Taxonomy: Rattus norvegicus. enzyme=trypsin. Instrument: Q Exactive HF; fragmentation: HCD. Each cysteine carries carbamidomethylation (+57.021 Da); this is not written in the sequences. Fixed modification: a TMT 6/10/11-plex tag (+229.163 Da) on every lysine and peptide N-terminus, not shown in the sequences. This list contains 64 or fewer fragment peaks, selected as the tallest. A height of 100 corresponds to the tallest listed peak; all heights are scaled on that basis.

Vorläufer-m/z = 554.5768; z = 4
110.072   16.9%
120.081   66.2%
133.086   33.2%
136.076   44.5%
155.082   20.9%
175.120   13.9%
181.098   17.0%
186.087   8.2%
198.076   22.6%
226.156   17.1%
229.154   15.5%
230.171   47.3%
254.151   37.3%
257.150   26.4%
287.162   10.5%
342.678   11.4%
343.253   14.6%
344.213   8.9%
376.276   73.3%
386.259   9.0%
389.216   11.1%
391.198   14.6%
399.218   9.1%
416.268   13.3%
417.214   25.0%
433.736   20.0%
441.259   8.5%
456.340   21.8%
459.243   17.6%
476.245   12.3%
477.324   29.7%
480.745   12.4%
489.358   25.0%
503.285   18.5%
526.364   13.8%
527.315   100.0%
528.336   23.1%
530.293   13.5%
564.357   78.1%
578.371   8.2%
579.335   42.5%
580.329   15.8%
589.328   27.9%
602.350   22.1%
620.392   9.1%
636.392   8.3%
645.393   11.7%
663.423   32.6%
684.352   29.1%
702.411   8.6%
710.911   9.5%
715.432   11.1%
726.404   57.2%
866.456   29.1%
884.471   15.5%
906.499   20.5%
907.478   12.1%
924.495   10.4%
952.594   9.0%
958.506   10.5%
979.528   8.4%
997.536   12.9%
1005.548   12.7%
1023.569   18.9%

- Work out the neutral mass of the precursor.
  2214.278 Da, found by subtracting 1.00728 from the m/z and multiplying the difference by 4.

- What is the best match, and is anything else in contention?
  VSYFPTVPGVYIVSTK
Conf.: firm

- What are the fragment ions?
  immonium F = 120.08, immonium Y = 136.08, cleaved tag = 230.17, VPG internal = 254.15, y1 = 376.28, b2 = 416.27, PGVY internal = 417.21, y2 = 477.32, y3 = 564.36, b3 = 579.34, y4 = 663.42, b4 = 726.40, b6-H2O = 906.50, b6 = 924.50, b7 = 1023.57

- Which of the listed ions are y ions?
  y1, y2, y3 and y4.

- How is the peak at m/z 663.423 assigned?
  The annotation at m/z 663.423 is y4, which stands for the last 4 residues (VSTK), charge 1+.

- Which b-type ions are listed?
  b2, b3, b4, b6 and b7.

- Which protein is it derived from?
  Filamin B (Flnb, A0A0G2JXT8), residues 2059 to 2074.